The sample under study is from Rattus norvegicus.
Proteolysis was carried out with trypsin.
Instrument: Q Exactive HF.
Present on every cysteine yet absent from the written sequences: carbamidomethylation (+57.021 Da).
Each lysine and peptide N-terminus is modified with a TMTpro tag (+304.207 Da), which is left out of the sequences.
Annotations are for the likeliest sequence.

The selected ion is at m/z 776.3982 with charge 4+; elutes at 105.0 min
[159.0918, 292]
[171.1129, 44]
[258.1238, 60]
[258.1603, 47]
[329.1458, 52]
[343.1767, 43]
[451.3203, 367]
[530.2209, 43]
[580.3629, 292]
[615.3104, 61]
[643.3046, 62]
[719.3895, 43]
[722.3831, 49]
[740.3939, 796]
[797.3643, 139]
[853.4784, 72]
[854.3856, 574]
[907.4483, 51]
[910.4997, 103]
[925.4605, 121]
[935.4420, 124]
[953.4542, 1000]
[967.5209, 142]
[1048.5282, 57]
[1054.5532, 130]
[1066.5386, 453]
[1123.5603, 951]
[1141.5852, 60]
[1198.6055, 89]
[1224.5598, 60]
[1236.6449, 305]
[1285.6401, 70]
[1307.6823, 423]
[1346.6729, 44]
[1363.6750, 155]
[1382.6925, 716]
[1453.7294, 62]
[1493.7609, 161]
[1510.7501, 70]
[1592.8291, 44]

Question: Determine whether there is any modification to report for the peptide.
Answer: No, none to report.

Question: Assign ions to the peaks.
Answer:
451.3203	y(1)
580.3629	y(2)
740.3939	y(3)
853.4784	y(4)
910.4997	y(5)
967.5209	y(6)
1054.5532	y(7)
1141.5852	y(8)
1198.6055	y(9)
1285.6401	y(10)
1382.6925	y(11)
1453.7294	y(12)
1510.7501	y(13)
797.3643	b(4)
854.3856	b(5)
953.4542	b(6)
1066.5386	b(7)
1123.5603	b(8)
1236.6449	b(9)
1307.6823	b(10)
1493.7609	b(11)
1592.8291	b(12)
722.3831	y(3)-18
925.4605	y(16)-17^2+
935.4420	b(6)-18
1048.5282	b(7)-18
171.1129	int LG
258.1238	int AW
329.1458	int PSGS
343.1767	int WVG
159.0918	imm(W)

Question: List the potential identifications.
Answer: DFDDGVLGLAWVGAPSGSSGGICEK
P(correct): 0.99
Alternatives: -

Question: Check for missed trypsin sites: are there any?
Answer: There are none.

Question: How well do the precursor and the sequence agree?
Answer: The theoretical value, m/z 776.3979, yields a relative error of +0.4 ppm.